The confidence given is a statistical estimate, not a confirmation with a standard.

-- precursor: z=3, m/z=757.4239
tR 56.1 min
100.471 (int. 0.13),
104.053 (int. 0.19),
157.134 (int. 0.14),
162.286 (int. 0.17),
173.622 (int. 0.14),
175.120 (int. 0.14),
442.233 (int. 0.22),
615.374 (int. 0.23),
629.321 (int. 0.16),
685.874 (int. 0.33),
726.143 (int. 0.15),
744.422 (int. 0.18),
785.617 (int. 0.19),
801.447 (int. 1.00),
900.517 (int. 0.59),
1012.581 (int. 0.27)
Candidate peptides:
  VDVQKLDTLMNLVGELVIDR	90%
Modified residues: none | Molecular formula: C99H172N26O32S | Calculated monoisotopic mass: 2269.2352 Da | Intensity explained: 79% | Bond coverage: 8 of 19 | Order not fixed by the main ion series: V1-Q4, K5-L9, M10-N11, L16-D19
Interpreted peaks:
ion	m/z
imm M	104.053
y1	175.120
b4	442.233
y5	615.374
b11 2+	629.321
b12 2+	685.874
y6	744.422
y7	801.447
y8	900.517
b9	1012.581

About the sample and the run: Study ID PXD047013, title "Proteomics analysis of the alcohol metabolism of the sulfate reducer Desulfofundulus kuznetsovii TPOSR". This one is from Desulfofundulus sp. TPOSR. Enzyme used for proteolysis: trypsin. Spectra from Orbitrap Exploris 480, fragmentation method HCD.